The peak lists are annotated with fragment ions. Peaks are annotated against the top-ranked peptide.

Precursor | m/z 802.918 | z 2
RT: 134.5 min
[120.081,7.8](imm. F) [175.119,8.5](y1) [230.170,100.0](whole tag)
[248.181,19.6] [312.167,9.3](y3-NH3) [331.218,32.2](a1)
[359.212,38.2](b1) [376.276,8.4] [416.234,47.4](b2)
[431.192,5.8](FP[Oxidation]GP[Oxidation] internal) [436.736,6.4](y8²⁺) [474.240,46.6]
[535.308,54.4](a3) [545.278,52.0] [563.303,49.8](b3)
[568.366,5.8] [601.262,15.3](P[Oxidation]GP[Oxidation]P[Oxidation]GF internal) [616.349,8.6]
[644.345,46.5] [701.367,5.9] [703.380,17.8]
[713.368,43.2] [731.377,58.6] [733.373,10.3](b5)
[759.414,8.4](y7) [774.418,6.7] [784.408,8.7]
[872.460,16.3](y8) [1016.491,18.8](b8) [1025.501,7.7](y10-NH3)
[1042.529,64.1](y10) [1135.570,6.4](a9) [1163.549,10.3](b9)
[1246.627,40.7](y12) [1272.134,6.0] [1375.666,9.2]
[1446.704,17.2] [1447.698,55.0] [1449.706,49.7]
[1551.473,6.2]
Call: [TMT6plex]-EGFP[Oxidation]GP[Oxidation]P[Oxidation]GFIGPR [75%]
Measured neutral mass: 1603.821 Da

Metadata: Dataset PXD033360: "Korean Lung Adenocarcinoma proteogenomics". The sample was taken from Homo sapiens. Experimental condition: material: lung tissue; clinical group: never-smoker lung adenocarcinoma without EGFR or ALK alteration; extract: tryptic peptides, high-pH reversed-phase fraction, global proteome; fraction: 12. The sample was digested using trypsin. MS/MS on Q Exactive, fragmentation by HCD.